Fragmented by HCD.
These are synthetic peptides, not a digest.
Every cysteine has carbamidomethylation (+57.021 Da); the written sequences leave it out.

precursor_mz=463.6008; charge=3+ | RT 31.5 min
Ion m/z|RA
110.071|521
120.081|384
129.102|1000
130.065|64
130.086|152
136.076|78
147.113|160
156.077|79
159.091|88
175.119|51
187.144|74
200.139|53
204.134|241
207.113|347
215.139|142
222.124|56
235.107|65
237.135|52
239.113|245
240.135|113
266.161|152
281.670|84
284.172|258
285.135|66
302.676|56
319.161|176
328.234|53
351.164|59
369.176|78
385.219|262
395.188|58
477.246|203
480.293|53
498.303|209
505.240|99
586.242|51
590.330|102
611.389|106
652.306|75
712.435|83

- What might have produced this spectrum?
    SFKNISTLITHK | high

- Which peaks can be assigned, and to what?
  m/z 147.113: y1
m/z 284.172: y2
m/z 385.219: y3
m/z 498.303: y4
m/z 611.389: y5
m/z 712.435: y6
m/z 235.107: b2
m/z 477.246: b4
m/z 590.330: b5
m/z 129.102: y1-H2O
m/z 130.086: y1-NH3
m/z 266.161: y2-H2O
m/z 480.293: y4-H2O
m/z 207.113: a2
m/z 187.144: int. TL-CO
m/z 215.139: int. TL
m/z 239.113: int. TH
m/z 110.071: imm(H)
m/z 120.081: imm(F)

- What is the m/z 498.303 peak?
  The peak at m/z 498.303 is y4: the last 4 residues (ITHK), charge 1+.

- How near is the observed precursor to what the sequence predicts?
  From the calculated m/z, 463.6014, an error of -1.3 ppm follows.